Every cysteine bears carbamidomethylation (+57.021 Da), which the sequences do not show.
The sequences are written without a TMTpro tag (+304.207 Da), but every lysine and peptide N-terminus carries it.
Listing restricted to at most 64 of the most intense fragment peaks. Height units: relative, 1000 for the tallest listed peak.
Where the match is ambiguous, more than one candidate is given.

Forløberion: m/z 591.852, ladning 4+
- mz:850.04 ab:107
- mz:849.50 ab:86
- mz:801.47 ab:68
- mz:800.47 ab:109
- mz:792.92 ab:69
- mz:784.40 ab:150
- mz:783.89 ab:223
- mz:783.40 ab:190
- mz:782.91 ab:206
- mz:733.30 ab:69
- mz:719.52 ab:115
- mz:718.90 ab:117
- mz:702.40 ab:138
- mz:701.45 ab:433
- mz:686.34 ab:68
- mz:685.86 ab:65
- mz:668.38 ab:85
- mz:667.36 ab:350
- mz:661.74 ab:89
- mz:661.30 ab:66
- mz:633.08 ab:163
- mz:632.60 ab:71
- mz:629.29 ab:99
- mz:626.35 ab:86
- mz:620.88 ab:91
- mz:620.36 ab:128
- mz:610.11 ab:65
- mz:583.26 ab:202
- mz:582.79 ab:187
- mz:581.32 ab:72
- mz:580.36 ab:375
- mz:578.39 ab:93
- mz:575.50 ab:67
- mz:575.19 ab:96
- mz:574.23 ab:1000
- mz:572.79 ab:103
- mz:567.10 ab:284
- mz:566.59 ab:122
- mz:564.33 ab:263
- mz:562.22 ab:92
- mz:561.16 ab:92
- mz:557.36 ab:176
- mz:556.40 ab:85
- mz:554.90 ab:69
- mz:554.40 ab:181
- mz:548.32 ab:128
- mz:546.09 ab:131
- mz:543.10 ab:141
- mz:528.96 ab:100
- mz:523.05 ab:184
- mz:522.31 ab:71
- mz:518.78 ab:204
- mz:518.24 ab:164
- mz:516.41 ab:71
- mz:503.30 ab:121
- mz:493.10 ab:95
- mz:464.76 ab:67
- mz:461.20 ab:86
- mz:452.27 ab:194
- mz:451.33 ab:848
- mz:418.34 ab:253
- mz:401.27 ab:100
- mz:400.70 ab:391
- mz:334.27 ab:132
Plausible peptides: {"IPADVQDTLITILSEK": "99%"}
Chemical formula: C94[13C]14H184N20[15N]4O33
Share of listed intensity explained: 35%
Neutral mass: 2363.379 Da
Order not shown by the fragments: P2-D4, T11-I12
Peak labels:
mz,ion
418.34,b1+
451.33,y1+
452.27,y1+ 13C
572.79,b8++
580.36,y2+
581.32,y2+ 13C
661.30,y9++
667.36,y3+
668.38,y3+ 13C
685.86,b10++
701.45,b4+
702.40,b4+ 13C
718.90,y10++
782.91,y11++
792.92,b12++
800.47,b5+
801.47,b5+ 13C
849.50,b13++

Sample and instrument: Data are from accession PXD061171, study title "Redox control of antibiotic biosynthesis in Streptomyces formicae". Sample from Streptomyces formicae. Conditions of this sample: material: whole-cell biomass; medium: SFM agar; time: 5 days growth. Proteolysis: trypsin. Fragmentation: CID; instrument: Orbitrap Eclipse. MS2 resolution: low (0.5 m/z tolerance).